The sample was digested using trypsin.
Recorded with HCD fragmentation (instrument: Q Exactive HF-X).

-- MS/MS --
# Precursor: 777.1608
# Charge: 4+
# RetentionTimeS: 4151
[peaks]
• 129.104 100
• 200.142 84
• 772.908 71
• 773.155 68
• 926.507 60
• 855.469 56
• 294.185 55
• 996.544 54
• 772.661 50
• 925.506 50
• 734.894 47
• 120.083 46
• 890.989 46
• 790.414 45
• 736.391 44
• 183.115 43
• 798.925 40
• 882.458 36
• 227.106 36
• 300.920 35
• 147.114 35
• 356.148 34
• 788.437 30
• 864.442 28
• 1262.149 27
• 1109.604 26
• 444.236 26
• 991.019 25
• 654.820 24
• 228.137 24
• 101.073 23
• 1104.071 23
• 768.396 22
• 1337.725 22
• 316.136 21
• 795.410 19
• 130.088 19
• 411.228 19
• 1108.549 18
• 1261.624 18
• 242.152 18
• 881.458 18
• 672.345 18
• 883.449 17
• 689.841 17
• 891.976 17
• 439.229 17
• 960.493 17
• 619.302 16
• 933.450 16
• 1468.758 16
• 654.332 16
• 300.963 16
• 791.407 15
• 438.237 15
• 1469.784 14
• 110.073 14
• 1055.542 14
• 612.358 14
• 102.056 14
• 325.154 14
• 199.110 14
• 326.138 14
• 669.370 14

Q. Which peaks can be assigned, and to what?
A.
y1 +K: 147.114
y2 +F: 294.185
y6: 788.437
y7 +H: 925.506
y8 +A: 996.544
y9 +L: 1109.604
y11 +DL: 1337.725
y11(2+): 669.370
y12 +M: 1468.758
y12(2+): 734.894
y13(2+) +Q: 798.925
y14(2+) +L: 855.469
y15(2+) +A: 890.989
y16(2+) +A: 926.507
y17(2+) +E: 991.019
y19(2+) +PE: 1104.071
y19(3+): 736.391
y22(2+) +PMS: 1261.624
b2 +QV: 228.137
b19(2+): 1055.542
y1-H2O: 129.104
y1-NH3: 130.088
y13-NH3(2+): 790.414
y15-NH3(2+): 882.458
b3-H2O: 325.154
b3-NH3: 326.138
b4-H2O: 438.237
b4-NH3: 439.229
b7-NH3: 795.410
b8-H2O: 881.458
b10-NH3: 1108.549
b11-NH3(2+): 619.302
b12-H2O(2+): 654.332
b12-NH3(2+): 654.820
b13-H2O(2+): 689.841
b17-H2O(2+): 933.450
a1: 101.073
a2: 200.142
precursor-H2O(4+): 772.661
precursor-NH3(4+): 772.908
int. PE-CO: 199.110
int. PE: 227.106
int. LQ: 242.152
int. PMS: 316.136
int. PEE: 356.148
E immonium: 102.056
H immonium: 110.073
F immonium: 120.083
precursor-NH3(4+) iso1: 773.155

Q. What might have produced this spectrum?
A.
1. QVDLKPMSPEEAALQMDLLAHSFFIFK [99%]